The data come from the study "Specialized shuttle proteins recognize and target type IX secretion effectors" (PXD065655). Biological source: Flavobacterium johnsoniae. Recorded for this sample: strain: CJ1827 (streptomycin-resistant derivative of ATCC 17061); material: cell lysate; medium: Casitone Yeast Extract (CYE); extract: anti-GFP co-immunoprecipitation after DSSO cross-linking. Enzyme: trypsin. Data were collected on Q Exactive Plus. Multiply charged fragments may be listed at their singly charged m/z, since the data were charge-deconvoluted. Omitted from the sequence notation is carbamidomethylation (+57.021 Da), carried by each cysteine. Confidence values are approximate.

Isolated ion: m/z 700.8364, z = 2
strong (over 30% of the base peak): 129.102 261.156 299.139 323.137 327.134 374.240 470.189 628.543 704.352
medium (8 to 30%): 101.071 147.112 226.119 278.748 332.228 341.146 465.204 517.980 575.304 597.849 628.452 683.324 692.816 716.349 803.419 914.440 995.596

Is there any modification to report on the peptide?
Yes, list cyclisation to pyroglutamate on the N-terminus.

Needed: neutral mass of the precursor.
1399.658 Da, calculated as (m/z − 1.00728) × 2.

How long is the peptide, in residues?
Residue count: 12.

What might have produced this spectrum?
[-17.0265]-QTQEQVENEGKK
How sure: 99%

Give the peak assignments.
101.071: Q immonium
129.102: y1-18
147.112: y1
323.137: b3-18
332.228: y3
341.146: b3
470.189: b4
575.304: y5
704.352: y6
803.419: y7
914.440: y8-17

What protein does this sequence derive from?
Tail-specific protease (BKM63_08145, A0A1J7CML4), residues 638 to 649.

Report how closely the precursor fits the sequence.
By calculation the m/z is 700.8362, which means an error of +0.2 ppm.